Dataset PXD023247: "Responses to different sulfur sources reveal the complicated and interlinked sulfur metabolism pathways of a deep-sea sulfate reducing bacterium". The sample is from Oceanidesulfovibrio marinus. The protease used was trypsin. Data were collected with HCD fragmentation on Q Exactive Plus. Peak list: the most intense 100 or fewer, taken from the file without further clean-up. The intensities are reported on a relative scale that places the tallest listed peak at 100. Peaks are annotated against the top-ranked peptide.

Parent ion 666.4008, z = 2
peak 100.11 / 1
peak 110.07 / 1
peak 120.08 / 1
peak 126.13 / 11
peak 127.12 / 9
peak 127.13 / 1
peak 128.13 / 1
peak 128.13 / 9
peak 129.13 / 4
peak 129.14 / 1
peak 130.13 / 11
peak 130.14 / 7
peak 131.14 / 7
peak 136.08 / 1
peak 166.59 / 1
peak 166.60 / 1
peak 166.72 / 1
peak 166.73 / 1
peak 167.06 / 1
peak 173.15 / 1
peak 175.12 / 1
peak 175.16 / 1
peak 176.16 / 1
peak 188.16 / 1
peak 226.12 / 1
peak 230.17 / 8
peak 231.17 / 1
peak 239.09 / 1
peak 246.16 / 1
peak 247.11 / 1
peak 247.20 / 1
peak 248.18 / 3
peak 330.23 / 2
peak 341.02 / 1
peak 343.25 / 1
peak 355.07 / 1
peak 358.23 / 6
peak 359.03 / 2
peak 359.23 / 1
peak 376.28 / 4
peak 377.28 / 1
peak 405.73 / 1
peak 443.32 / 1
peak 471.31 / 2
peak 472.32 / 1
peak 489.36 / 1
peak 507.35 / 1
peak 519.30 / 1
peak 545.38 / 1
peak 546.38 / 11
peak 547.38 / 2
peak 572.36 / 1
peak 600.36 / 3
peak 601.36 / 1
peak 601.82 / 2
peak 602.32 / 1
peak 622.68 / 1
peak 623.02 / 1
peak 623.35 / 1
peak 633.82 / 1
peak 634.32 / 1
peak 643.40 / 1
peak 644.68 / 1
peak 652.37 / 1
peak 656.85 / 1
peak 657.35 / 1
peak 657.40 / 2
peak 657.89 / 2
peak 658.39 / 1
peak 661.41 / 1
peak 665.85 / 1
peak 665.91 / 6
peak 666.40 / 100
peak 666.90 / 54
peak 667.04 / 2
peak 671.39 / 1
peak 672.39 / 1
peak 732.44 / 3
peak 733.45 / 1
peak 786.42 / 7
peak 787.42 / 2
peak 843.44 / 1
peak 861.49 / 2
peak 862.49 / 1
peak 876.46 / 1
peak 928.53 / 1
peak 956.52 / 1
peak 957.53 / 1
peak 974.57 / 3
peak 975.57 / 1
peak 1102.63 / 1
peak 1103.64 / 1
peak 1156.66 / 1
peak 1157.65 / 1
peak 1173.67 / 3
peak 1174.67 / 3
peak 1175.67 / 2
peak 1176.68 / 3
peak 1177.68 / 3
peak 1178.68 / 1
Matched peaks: 666.40 [parent++] | 666.90 [parent++ M+1] | 130.13 [tag reporter] | 126.13 [tag reporter] | 127.12 [tag reporter] | 128.13 [tag reporter] | 230.17 [cleaved tag] | 130.14 [tag reporter] | 131.14 [tag reporter] | 358.23 [b(1)] | 129.13 [tag reporter] | 376.28 [y(1)] | 600.36 [b(3)] | 732.44 [y(4)] | 974.57 [y(6)] | 471.31 [b(2)] | 657.89 [parent-NH3++] | 861.49 [y(5)] | 657.40 [parent-H2O++] | 330.23 [a(1)] | 956.52 [b(6)] | 129.14 [tag reporter] | 975.57 [y(6) M+1] | 658.39 [parent-NH3++ M+1] | 843.44 [b(5)] | 862.49 [y(5) M+1] | 127.13 [tag reporter] | 601.36 [b(3) M+1] | 733.45 [y(4) M+1] | 128.13 [tag reporter] | 489.36 [y(2)] | 957.53 [b(6) M+1] | 377.28 [y(1) M+1] | 572.36 [a(3)] | 443.32 [a(2)] | 359.23 [b(1) M+1] | 231.17 [cleaved tag M+1] | 928.53 [a(6)] | 472.32 [b(2) M+1]
Proposed sequence: [TMT6plex]-QIEENLK[TMT6plex]
Confidence: 45%
Other possibilities: [TMT6plex]-QIEELNK[TMT6plex] 25%; another sequence or form 30%
The peaks leave doubt about the order of one residue pair.